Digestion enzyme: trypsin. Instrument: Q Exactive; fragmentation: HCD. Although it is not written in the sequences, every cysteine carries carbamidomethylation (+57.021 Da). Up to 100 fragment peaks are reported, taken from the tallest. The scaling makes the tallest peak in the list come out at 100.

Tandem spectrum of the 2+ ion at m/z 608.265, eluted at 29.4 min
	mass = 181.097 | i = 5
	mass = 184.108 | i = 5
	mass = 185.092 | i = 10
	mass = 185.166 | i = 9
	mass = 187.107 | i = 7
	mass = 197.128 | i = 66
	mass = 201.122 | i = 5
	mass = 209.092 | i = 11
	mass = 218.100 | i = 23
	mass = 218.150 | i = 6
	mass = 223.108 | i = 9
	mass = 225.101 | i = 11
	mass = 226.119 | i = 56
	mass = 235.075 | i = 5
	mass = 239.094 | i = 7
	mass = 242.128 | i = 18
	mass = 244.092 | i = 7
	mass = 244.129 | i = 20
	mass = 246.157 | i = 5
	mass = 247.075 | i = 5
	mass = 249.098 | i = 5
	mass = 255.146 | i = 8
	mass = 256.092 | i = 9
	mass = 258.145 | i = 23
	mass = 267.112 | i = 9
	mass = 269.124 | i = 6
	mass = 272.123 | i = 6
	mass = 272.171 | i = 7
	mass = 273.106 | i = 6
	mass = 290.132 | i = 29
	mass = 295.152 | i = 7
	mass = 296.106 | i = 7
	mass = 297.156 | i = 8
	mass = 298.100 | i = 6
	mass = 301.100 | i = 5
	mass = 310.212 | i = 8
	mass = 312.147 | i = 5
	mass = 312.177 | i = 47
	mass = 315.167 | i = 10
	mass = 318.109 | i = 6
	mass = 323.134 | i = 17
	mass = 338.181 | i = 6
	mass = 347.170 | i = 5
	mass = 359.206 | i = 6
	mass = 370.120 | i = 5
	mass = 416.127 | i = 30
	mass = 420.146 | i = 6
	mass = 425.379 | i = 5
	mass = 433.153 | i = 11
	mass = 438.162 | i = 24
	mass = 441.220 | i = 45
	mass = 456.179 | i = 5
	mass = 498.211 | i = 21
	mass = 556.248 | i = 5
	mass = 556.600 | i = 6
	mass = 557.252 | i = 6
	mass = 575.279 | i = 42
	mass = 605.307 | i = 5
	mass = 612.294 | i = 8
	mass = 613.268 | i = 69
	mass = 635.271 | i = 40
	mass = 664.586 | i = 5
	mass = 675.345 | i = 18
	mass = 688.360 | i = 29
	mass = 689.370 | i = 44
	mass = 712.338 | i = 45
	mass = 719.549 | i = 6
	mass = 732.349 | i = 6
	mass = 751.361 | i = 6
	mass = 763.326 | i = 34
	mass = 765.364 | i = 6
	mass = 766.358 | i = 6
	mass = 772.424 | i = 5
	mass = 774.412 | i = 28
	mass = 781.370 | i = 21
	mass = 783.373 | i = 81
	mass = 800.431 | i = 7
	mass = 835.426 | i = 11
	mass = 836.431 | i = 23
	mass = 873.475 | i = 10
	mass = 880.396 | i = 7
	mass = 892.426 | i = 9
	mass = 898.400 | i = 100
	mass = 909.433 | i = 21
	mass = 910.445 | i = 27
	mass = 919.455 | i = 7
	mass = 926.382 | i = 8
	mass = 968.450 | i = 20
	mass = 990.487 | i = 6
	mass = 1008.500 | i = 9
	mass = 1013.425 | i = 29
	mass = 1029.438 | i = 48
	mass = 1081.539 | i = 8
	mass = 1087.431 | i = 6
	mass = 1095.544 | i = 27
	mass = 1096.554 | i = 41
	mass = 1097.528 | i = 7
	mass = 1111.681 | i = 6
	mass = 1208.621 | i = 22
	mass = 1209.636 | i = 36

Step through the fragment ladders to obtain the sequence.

The uncharged mass of the precursor at m/z 608.265 (2+) is 1214.515 Da.

y series read C-terminus first; origin at water plus a proton (19.018):
y2 312.177: +293.159 = possibly H + R
y3 441.220: +129.043 = E
y4 556.248: +115.028 = D
y5 613.268: +57.020 = G
y6 712.338: +99.070 = V
y7 783.373: +71.035 = A
y8 898.400: +115.027 = D
y9 1029.438: +131.038 = M
Last y ion to MH+: 186.08 = W

Putting the steps together: WMDAVGDE{293.159}. This is not a full sequence.

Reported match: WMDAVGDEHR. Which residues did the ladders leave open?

- HR: calculated 293.160, observed 293.159
Whole peptide: calculated 1214.514 Da, measured 1214.515.

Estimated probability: 99%
Fragment ions: y(2) 312.177, y(3) 441.220, y(4) 556.248, y(5) 613.268, y(6) 712.338, y(7) 783.373, y(8) 898.400, y(9) 1029.438, b(3) 433.153, y(2)-NH3 295.152, y(7)-H2O 765.364, y(8)-H2O 880.396, a(2) 290.132, int(VGD) 272.123, int(MDA) 318.109